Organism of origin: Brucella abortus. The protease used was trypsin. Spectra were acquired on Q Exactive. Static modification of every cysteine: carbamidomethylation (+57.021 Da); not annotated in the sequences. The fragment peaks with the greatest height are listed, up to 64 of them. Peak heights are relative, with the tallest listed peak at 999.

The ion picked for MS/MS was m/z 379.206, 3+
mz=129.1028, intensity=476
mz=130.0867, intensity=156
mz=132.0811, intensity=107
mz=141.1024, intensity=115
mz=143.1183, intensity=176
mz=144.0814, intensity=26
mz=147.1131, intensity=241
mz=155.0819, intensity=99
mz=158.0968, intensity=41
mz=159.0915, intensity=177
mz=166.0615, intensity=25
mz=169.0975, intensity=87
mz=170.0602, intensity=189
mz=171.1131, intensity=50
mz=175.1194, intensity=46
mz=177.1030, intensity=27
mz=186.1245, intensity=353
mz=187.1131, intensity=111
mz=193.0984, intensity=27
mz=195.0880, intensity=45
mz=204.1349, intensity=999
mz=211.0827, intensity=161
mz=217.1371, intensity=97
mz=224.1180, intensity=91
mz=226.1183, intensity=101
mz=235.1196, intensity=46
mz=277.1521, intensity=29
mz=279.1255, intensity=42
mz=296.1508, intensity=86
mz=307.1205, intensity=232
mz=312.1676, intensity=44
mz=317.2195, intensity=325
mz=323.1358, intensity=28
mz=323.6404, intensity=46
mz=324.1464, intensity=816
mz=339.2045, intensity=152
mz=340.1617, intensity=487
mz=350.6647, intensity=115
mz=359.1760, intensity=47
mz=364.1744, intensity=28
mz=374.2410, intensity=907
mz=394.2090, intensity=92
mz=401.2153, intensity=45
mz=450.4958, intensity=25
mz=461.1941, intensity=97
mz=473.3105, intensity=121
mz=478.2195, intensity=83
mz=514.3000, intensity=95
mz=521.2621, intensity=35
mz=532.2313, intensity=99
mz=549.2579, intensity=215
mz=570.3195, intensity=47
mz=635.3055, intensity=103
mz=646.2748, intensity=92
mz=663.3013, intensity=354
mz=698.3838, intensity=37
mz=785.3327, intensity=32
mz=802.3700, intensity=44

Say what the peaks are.
y(1) at 147.1131, y(2) at 204.1349, y(3) at 317.2195, y(4) at 374.2410, y(5) at 473.3105, b(2) at 324.1464, b(4) at 478.2195, b(5) at 549.2579, b(6) at 663.3013, y(1)-H2O at 129.1028, y(1)-NH3 at 130.0867, y(2)-H2O at 186.1245, y(8)-NH3 at 698.3838, b(6)-NH3 at 646.2748, b(6)-NH3++ at 323.6404, b(8)-NH3 at 802.3700, a(2) at 296.1508, a(5) at 521.2621, a(6) at 635.3055, int GL-CO at 143.1183, int PG at 155.0819, int GL at 171.1131, int PGA at 226.1183, int HP at 235.1196, int PGAN at 340.1617, immonium W at 159.0915

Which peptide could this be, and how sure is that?
WHPGANVGLGK
ID confidence: 99%